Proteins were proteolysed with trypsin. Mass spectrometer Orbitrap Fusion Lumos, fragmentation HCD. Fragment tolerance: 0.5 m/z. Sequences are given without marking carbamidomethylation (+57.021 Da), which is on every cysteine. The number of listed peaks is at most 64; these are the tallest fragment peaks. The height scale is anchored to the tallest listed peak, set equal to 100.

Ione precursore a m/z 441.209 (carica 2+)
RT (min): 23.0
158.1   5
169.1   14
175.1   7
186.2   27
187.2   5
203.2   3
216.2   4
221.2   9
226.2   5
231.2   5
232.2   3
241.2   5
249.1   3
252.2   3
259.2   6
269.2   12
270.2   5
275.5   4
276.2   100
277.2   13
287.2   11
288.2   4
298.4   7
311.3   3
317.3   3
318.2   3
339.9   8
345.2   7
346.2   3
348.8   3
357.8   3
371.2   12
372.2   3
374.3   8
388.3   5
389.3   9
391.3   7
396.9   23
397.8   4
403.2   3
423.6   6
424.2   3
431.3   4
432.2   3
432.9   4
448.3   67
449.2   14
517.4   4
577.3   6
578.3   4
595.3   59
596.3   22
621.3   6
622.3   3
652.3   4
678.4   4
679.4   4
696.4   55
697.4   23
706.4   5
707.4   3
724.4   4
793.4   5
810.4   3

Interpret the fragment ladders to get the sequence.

The precursor at m/z 441.209 with charge 2+ has a neutral mass of 880.403 Da.

y series from the C-terminal end, starting value H2O + H+ (19.018):
y1 175.1: +156.1 = R
y2 276.2: +101.1 = T
y3 391.3: +115.1 = D
y4 448.3: +57.0 = G
y5 595.3: +147.0 = F
y6 696.4: +101.1 = T
y7 810.4: +114.0 = N
The whole peptide (MH+) lies 71.0 above the last y ion, matching A

b fragments, read from the N-terminus, starting with one proton (1.007):
b2 186.2: +185.2 = possibly A + N, or G + K/Q (order not shown)
b3 287.2: +101.0 = T
b? 707.4: +420.2 = residues not identified by this step
End of the b ladder to MH+ - H2O: 156.0 = R

Calculated mass 880.404 Da; matched peptide ANTFGDTR.

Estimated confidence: 0.99
Fragment assignments: y1 at 175.1 | y2 at 276.2 | y3 at 391.3 | y4 at 448.3 | y5 at 595.3 | y6 at 696.4 | y7 at 810.4 | b2 at 186.2 | b3 at 287.2 | b7 at 707.4 | y5-H2O at 577.3 | y6-H2O at 678.4 | y7-NH3 at 793.4 | y7-H2O(2+) at 396.9 | b2-NH3 at 169.1 | b3-H2O at 269.2 | y4 isotope at 449.2 | y5 isotope at 596.3 | y6 isotope at 697.4